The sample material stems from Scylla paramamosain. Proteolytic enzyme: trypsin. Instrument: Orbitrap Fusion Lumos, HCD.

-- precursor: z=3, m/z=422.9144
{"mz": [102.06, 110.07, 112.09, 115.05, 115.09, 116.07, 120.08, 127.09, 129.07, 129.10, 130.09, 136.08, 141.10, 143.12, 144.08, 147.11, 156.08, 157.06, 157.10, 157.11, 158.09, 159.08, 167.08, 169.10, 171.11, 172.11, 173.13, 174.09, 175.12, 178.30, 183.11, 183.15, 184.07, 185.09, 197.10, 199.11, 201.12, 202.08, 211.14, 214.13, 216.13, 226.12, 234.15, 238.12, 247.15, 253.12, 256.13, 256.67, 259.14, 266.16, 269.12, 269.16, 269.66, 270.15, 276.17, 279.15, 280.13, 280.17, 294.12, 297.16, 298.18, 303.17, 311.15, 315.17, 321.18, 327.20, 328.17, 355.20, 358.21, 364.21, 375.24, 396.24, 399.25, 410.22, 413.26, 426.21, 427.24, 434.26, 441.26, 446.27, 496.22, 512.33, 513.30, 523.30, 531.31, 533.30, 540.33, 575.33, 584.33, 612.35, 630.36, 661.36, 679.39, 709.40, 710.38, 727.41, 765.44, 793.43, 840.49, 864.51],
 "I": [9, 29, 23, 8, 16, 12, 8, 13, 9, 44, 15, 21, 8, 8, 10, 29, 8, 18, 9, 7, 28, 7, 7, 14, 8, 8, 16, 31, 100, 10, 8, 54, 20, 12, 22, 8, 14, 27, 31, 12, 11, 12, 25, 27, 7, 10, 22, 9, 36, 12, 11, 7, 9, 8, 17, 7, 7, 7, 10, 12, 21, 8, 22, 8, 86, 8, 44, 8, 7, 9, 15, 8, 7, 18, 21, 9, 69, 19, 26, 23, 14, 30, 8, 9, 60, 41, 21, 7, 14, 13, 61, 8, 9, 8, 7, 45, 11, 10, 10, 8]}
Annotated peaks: 175.12 [y1 +R]; 276.17 [y2 +T]; 375.24 [y3 +V]; 446.27 [y4 +A]; 533.30 [y5 +S]; 630.36 [y6 +P]; 727.41 [y7 +P]; 364.21 [y7++]; 840.49 [y8 +L]; 584.33 [y11++ +NGR]; 427.24 [b4]; 540.33 [b5 +L]; 157.11 [y1-H2O]; 158.09 [y1-NH3]; 259.14 [y2-NH3]; 358.21 [y3-NH3]; 612.35 [y6-H2O]; 709.40 [y7-H2O]; 710.38 [y7-NH3]; 575.33 [y11-H2O++]; 410.22 [b4-NH3]; 523.30 [b5-NH3]; 399.25 [a4]; 512.33 [a5]; 238.12 [internal PSA-H2O]; 256.13 [internal PSA]; 328.17 [internal NGR]; 355.20 [internal PSAV]; 441.26 [internal NGRL]; 112.09 [immonium R-NH3]
Assignment: VNGRLPPSAVTR - 98%
Modifications: none | Molecular formula: C54H95N19O16 | Monoisotopic mass: 1265.7204 Da | Intensity explained: 41% | From protein: Basement membrane-specific heparan sulfate proteoglycan core protein (O3P69_003490, A0AAW0UMJ9) | Precursor neutral mass: 1265.721 Da | Order not shown by the fragments: N2-R4